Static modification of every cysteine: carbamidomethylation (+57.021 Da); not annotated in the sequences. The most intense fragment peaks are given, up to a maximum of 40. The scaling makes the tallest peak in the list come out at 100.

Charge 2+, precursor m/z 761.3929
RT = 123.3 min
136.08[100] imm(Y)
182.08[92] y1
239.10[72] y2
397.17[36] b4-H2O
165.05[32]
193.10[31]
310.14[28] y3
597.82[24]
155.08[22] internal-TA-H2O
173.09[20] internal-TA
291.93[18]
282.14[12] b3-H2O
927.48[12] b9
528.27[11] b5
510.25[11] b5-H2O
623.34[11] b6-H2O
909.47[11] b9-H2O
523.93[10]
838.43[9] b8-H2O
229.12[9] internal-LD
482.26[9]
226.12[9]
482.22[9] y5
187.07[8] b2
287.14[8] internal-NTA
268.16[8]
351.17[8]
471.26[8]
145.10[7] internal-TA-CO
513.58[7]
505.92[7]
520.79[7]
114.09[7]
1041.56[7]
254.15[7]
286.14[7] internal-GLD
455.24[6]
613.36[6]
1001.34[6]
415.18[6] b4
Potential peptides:
- EGLDLLNTAIATAGY (0.99)
Monoisotopic mass: 1520.7722 Da | Error: -0.7 ppm | Explained intensity: 70% | Precursor neutral mass: 1520.771 Da | Termini: one end was not made by the enzyme

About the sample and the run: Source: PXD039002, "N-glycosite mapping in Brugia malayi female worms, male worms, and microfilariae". Material from Brugia malayi was analysed. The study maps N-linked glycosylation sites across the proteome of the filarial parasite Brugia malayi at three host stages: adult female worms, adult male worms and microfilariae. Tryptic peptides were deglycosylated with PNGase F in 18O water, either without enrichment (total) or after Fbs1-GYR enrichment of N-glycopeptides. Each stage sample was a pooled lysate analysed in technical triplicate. Sample details: material: whole worms; time: adult female; treatment: PNGase F deglycosylation in 18O water; extract: total tryptic peptides (no enrichment). For digestion, trypsin was used. Spectra from Q Exactive, fragmentation method HCD.